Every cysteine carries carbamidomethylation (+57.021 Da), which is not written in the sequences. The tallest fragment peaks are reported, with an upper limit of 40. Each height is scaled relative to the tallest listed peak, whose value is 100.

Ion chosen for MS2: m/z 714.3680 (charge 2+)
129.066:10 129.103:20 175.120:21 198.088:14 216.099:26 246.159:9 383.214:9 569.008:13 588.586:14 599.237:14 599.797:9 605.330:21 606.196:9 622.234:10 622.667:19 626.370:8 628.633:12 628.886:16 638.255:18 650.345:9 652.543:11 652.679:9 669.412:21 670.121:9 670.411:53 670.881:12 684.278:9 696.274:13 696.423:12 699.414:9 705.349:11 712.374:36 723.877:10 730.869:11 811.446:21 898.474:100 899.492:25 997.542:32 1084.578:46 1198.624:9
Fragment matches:
* 175.120 = y1
* 246.159 = y2
* 383.214 = y3
* 712.374 = y6
* 811.446 = y7
* 898.474 = y8
* 997.542 = y9
* 1084.578 = y10
* 650.345 = y12^2
* 129.066 = b2
* 216.099 = b3
* 198.088 = b3-18
* 705.349 = p-18^2
Hits:
- GASQSVSVTEVHAR (99%)
Modified residues: none | Theoretical neutral mass: 1426.7165 Da | Mass error: +3.5 ppm | Share of listed intensity explained: 47% | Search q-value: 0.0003 | Measured neutral mass: 1426.721 Da

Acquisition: The digestion used trypsin. The spectra come from LTQ Orbitrap Elite, and fragmentation was by HCD.